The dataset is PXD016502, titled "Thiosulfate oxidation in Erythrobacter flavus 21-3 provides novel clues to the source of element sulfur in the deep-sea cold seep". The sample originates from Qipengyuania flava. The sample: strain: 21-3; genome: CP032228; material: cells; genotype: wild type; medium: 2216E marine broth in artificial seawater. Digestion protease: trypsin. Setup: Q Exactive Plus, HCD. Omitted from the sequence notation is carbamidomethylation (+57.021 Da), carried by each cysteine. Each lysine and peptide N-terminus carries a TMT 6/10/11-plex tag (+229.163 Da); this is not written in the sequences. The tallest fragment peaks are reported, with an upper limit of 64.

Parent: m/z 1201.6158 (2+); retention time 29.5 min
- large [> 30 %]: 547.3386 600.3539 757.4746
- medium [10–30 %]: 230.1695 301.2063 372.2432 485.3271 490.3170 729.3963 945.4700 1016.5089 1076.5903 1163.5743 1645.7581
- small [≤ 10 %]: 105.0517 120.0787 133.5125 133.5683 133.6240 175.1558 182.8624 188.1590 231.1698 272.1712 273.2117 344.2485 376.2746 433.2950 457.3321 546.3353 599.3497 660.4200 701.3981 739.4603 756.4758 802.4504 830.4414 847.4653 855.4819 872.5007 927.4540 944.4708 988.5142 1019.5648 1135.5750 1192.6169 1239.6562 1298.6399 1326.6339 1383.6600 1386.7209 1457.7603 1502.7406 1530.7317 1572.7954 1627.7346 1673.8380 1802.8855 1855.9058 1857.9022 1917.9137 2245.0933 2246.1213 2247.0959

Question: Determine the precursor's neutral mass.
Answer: Multiplying (m/z − 1.00728) by 2 gives a neutral mass of 2401.217 Da.

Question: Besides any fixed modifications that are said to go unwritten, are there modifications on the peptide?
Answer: Negative.

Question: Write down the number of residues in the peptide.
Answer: The peptide is 19 residues long.

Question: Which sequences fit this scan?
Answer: AAIDETDAFYGFDPIGGGK (confidence 99%)

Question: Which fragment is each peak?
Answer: y1 = 376.2746, y2 = 433.2950, y3 = 490.3170, y4 = 547.3386, y5 = 660.4200, y6 = 757.4746, y7 = 872.5007, y8 = 1019.5648, y9 = 1076.5903, y10 = 1239.6562, y11 = 1386.7209, y12 = 1457.7603, y13 = 1572.7954, y14 = 1673.8380, y15 = 1802.8855, y16 = 1917.9137, b1 = 301.2063, b2 = 372.2432, b3 = 485.3271, b4 = 600.3539, b5 = 729.3963, b6 = 830.4414, b7 = 945.4700, b8 = 1016.5089, b9 = 1163.5743, b10 = 1326.6339, b11 = 1383.6600, b12 = 1530.7317, b13 = 1645.7581, b15 = 1855.9058, y7-NH3 = 855.4819, b7-H2O = 927.4540, b13-H2O = 1627.7346, a1 = 273.2117, a2 = 344.2485, a3 = 457.3321, a5 = 701.3981, a6 = 802.4504, a8 = 988.5142, a9 = 1135.5750, a10 = 1298.6399, a12 = 1502.7406, parent-H2O++ = 1192.6169, Imm-F = 120.0787, cleaved tag = 230.1695

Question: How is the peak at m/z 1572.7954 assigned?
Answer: m/z 1572.7954 corresponds to y13, i.e. the last 13 residues (DAFYGFDPIGGGK), charge 1+.